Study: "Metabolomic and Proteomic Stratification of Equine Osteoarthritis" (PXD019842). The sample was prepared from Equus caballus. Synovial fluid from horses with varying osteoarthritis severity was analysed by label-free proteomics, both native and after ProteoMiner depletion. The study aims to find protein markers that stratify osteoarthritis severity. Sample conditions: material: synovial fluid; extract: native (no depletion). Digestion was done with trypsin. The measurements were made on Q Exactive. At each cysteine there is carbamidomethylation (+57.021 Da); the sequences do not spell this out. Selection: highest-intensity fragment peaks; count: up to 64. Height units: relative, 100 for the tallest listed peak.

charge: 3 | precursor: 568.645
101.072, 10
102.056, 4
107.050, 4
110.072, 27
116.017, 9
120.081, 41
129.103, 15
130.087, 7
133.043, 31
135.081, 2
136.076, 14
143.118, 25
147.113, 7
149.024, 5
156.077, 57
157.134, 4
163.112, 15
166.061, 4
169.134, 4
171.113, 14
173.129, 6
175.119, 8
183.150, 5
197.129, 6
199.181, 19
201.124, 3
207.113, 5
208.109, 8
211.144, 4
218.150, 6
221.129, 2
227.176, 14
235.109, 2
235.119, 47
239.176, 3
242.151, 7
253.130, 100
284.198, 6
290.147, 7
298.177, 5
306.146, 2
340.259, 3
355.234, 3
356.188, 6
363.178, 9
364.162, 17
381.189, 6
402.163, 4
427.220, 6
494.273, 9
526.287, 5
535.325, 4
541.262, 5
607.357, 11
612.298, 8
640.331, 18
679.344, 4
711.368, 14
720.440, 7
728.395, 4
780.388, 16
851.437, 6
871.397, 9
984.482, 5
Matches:
- VPLSENACLLLIQPH (prob. 99%)
PTMs: only the fixed ones
Molecular formula: C76H126N20O22S
Calculated monoisotopic mass: 1702.9076 Da
Bond coverage: 11 of 14
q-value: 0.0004
Protein's organism: Equus caballus
Measured neutral mass: 1702.913 Da
Specificity: one end was not made by the enzyme
Order taken from the database: V1-P2, L3-E5
Peak labels:
101.072, 10 "Q immonium"
102.056, 4 "E immonium"
107.050, 4 "?"
110.072, 27 "H immonium"
116.017, 9 "?"
120.081, 41 "?"
129.103, 15 "?"
130.087, 7 "?"
133.043, 31 "C(cam) immonium"
135.081, 2 "?"
136.076, 14 "?"
143.118, 25 "?"
147.113, 7 "?"
149.024, 5 "?"
156.077, 57 "y1"
157.134, 4 "?"
163.112, 15 "?"
166.061, 4 "?"
169.134, 4 "a2"
171.113, 14 "?"
173.129, 6 "?"
175.119, 8 "?"
183.150, 5 "?"
197.129, 6 "b2"
199.181, 19 "?"
201.124, 3 "?"
207.113, 5 "?"
208.109, 8 "?"
211.144, 4 "?"
218.150, 6 "?"
221.129, 2 "?"
227.176, 14 "?"
235.109, 2 "?"
235.119, 47 "y2-H2O"
239.176, 3 "?"
242.151, 7 "?"
253.130, 100 "y2"
284.198, 6 "?"
290.147, 7 "?"
298.177, 5 "PLS internal"
306.146, 2 "?"
340.259, 3 "LLL internal"
355.234, 3 "LIQ internal"
356.188, 6 "?"
363.178, 9 "y3-H2O"
364.162, 17 "y3-NH3"
381.189, 6 "y3"
402.163, 4 "SENA internal"
427.220, 6 "PLSE internal"
494.273, 9 "y4"
526.287, 5 "b5"
535.325, 4 "?"
541.262, 5 "PLSEN internal"
607.357, 11 "y5"
612.298, 8 "PLSENA internal"
640.331, 18 "b6"
679.344, 4 "?"
711.368, 14 "b7"
720.440, 7 "y6"
728.395, 4 "?"
780.388, 16 "?"
851.437, 6 "?"
871.397, 9 "b8"
984.482, 5 "b9"